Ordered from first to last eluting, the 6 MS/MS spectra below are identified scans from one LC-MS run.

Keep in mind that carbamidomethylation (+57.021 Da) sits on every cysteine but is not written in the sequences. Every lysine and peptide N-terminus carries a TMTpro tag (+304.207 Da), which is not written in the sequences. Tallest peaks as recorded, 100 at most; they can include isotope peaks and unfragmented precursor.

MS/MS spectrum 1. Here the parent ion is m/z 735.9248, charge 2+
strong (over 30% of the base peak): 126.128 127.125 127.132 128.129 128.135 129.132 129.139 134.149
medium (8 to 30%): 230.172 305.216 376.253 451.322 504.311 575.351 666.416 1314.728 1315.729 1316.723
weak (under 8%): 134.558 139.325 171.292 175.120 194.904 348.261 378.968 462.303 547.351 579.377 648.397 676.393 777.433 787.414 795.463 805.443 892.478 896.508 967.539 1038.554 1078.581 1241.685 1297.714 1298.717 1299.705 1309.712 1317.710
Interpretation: AQATESQK [confident, 99%]
Annotated peaks: 451.322 y1, 579.377 y2, 666.416 y3, 795.463 y4, 896.508 y5, 967.539 y6, 376.253 b1, 504.311 b2, 575.351 b3, 676.393 b4, 805.443 b5, 892.478 b6, 648.397 y3-H2O, 777.433 y4-H2O, 1078.581 y7-NH3, 787.414 b5-H2O, 348.261 a1, 547.351 a3, 305.216 tag ion, 126.128 tag reporter, 127.125 tag reporter, 127.132 tag reporter, 128.129 tag reporter, 128.135 tag reporter, 129.132 tag reporter, 129.139 tag reporter, 134.149 tag reporter

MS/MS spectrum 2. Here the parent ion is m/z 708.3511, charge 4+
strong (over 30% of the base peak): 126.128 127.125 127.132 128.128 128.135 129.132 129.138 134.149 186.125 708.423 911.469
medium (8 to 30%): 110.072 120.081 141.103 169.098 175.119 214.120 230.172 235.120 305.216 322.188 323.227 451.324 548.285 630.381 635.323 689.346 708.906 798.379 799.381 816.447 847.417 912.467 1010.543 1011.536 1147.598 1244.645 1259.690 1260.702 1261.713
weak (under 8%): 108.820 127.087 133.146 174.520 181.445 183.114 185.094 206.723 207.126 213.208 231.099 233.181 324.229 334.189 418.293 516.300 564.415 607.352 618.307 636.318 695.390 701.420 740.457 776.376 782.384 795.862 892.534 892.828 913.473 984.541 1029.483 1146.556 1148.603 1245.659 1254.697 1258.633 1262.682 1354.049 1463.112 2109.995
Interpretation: NVTESSSFSGGDNPHVLYSPEFR [probable, 90%]
Annotated peaks: 175.119 y1, 322.188 y2, 548.285 y4, 635.323 y5, 798.379 y6, 911.469 y7, 1010.543 y8, 1147.598 y9, 1244.645 y10, 334.189 internal PHV, 110.072 H immonium, 120.081 F immonium, 305.216 tag ion, 126.128 tag reporter, 127.125 tag reporter, 127.132 tag reporter, 128.128 tag reporter, 128.135 tag reporter, 129.132 tag reporter, 129.138 tag reporter, 133.146 tag reporter, 134.149 tag reporter, 799.381 y6 M+1, 912.467 y7 M+1, 913.473 y7 M+2, 1148.603 y9 M+1, 1245.659 y10 M+1

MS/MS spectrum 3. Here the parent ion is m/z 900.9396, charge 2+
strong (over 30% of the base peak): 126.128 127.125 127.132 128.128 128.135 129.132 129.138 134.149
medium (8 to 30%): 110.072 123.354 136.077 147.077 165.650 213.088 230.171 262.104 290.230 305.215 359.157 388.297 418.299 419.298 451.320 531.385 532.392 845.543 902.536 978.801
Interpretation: IITYNEAMDSPDQ [probable, 90%]
Annotated peaks: 147.077 y1, 262.104 y2, 359.157 y3, 418.299 b1, 531.385 b2, 136.077 Y immonium, 305.215 tag ion, 126.128 tag reporter, 127.125 tag reporter, 127.132 tag reporter, 128.128 tag reporter, 128.135 tag reporter, 129.132 tag reporter, 129.138 tag reporter, 134.149 tag reporter, 419.298 b1 M+1

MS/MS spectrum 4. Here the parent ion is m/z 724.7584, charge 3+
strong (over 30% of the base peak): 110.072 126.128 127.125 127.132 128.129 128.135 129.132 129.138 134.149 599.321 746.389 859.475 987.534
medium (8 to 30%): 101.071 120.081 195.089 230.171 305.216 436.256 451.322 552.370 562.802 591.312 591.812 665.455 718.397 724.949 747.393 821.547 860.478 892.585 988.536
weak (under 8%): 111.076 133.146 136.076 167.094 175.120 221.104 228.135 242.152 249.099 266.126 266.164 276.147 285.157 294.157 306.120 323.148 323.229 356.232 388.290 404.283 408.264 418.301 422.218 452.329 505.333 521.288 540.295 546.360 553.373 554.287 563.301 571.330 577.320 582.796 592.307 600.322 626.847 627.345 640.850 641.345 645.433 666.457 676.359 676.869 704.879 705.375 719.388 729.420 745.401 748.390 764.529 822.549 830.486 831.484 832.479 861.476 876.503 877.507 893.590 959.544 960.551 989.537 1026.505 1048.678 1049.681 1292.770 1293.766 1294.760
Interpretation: MYFIQHGVAGVITK [confident, 99%]
Annotated peaks: 451.322 y1, 552.370 y2, 665.455 y3, 764.529 y4, 821.547 y5, 892.585 y6, 1048.678 y8, 436.256 b1, 599.321 b2, 746.389 b3, 859.475 b4, 987.534 b5, 562.802 b6²⁺, 591.312 b7²⁺, 640.850 b8²⁺, 676.359 b9²⁺, 704.879 b10²⁺, 554.287 b6-NH3²⁺, 582.796 b7-NH3²⁺, 745.401 b11-H2O²⁺, 408.264 a1, 571.330 a2, 718.397 a3, 831.484 a4, 959.544 a5, 167.094 internal HG-CO, 195.089 internal HG, 228.135 internal GVA, 242.152 internal IQ, 266.126 internal QH, 285.157 internal GVAG, 294.157 internal HGV, 323.148 internal QHG, 422.218 internal QHGV, 101.071 Q immonium, 110.072 H immonium, 120.081 F immonium, 136.076 Y immonium, 305.216 tag ion, 126.128 tag reporter, 127.125 tag reporter, 127.132 tag reporter, 128.129 tag reporter, 128.135 tag reporter, 129.132 tag reporter, 129.138 tag reporter, 133.146 tag reporter, 134.149 tag reporter, 111.076 H immonium M+1, 452.329 y1 M+1, 553.373 y2 M+1, 563.301 b6²⁺ M+1, 591.812 b7²⁺ M+1, 600.322 b2 M+1, 666.457 y3 M+1, 705.375 b10²⁺ M+1, 747.393 b3 M+1, 748.390 b3 M+2, 822.549 y5 M+1, 860.478 b4 M+1, 861.476 b4 M+2, 893.590 y6 M+1, 960.551 a5 M+1, 988.536 b5 M+1, 989.537 b5 M+2, 1049.681 y8 M+1

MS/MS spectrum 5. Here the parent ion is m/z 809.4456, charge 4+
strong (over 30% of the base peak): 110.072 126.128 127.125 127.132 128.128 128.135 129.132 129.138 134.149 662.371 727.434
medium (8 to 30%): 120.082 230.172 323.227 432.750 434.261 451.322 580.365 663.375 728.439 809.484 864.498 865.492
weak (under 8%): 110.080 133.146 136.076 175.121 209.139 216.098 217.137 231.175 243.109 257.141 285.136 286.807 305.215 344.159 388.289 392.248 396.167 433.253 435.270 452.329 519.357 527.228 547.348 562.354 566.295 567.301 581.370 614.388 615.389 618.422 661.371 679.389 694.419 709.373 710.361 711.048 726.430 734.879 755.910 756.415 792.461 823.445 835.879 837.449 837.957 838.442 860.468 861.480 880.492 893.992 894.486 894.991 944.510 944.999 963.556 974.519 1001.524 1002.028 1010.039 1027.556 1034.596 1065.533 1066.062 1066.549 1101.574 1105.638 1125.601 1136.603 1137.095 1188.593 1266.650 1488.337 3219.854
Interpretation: SQKGDSPSIDYTELLQHFEK [probable, 90%]
Annotated peaks: 451.322 y1, 580.365 y2, 727.434 y3, 864.498 y4, 432.750 y4²⁺, 1105.638 y6, 392.248 b1, 944.510 b12²⁺, 562.354 y2-H2O, 257.141 internal HF-CO, 285.136 internal HF, 110.072 H immonium, 120.082 F immonium, 136.076 Y immonium, 305.215 tag ion, 126.128 tag reporter, 127.125 tag reporter, 127.132 tag reporter, 128.128 tag reporter, 128.135 tag reporter, 129.132 tag reporter, 129.138 tag reporter, 133.146 tag reporter, 134.149 tag reporter, 433.253 y4²⁺ M+1, 452.329 y1 M+1, 581.370 y2 M+1, 728.439 y3 M+1

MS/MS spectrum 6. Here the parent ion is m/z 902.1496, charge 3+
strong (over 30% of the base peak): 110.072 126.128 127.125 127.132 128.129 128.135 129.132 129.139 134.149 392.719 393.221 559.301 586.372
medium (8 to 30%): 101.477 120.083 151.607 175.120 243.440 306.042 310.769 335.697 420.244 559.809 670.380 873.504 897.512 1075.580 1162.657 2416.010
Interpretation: DIHNIYGLYVHMATADGLIQR [probable, 90%]
Annotated peaks: 175.120 y1, 586.372 y5, 1075.580 y10, 420.244 b1, 670.380 b3, 335.697 b3²⁺, 392.719 b4²⁺, 897.512 b5, 559.301 b7²⁺, 110.072 H immonium, 126.128 tag reporter, 127.125 tag reporter, 127.132 tag reporter, 128.129 tag reporter, 128.135 tag reporter, 129.132 tag reporter, 129.139 tag reporter, 134.149 tag reporter, 393.221 b4²⁺ M+1

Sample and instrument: Organism: Mus musculus. Chronic restraint stress was used to model depression in mice, and proteins of the medial prefrontal cortex were compared between stressed and control mice by TMT-labelled quantitative proteomics. Differential proteins were analysed for functional enrichment, pointing to synaptic function, autophagy and Wnt2b/beta-catenin signalling. Digestion protease: trypsin. Acquired on Orbitrap Fusion Lumos.